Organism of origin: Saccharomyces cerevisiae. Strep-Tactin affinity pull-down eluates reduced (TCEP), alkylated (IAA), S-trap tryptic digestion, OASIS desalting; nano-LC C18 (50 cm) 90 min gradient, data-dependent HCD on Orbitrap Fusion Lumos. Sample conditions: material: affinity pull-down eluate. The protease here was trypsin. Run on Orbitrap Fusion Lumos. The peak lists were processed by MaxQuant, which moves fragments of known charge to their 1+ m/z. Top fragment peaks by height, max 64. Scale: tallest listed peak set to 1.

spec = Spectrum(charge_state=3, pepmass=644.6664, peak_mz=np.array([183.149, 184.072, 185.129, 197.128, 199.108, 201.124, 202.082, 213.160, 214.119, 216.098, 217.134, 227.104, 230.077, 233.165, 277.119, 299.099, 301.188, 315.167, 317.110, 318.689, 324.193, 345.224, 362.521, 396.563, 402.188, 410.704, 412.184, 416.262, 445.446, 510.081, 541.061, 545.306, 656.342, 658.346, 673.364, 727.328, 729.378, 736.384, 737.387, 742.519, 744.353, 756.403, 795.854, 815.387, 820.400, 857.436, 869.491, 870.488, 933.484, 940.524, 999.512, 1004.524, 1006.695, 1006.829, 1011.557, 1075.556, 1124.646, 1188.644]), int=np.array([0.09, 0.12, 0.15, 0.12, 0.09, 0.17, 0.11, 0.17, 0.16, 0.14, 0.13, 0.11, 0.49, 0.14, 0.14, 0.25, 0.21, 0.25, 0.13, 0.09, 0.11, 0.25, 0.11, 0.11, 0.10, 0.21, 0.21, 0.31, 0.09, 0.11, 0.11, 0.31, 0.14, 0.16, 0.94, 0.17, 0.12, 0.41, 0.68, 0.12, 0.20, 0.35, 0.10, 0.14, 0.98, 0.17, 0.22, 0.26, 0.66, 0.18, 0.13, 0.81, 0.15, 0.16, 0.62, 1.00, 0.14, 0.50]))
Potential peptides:
- NDSLSGAVIAAIM(+15.99)QEAGLR (99%)
Modifications: oxidation on M13
Chemical formula: C80H138N24O29S
Theoretical neutral mass: 1930.9782 Da
Intensity explained: 71%
Backbone bonds with an ion: 11 of 18
Organism: Saccharomyces cerevisiae
Stretches of unproven order: N1-D2, L4-V8, G17-R19
Peak labels:
185.129 internal IA
201.124 internal SL
202.082 a2
213.160 internal VI
216.098 internal SGA
230.077 b2
299.099 b3-H2O
315.167 internal SGAV
317.110 b3
345.224 y3
402.188 y7-NH3²⁺
410.704 y7²⁺
412.184 b4-H2O
416.262 y4
545.306 y5
656.342 y6-NH3
673.364 y6
727.328 b8-NH3
744.353 b8
756.403 y7-CH4SO
820.400 y7
857.436 b9
869.491 y8-CH4SO
933.484 y8
940.524 y9-CH4SO
999.512 b11
1004.524 y9
1011.557 y10-CH4SO
1075.556 y10
1124.646 y11-CH4SO
1188.644 y11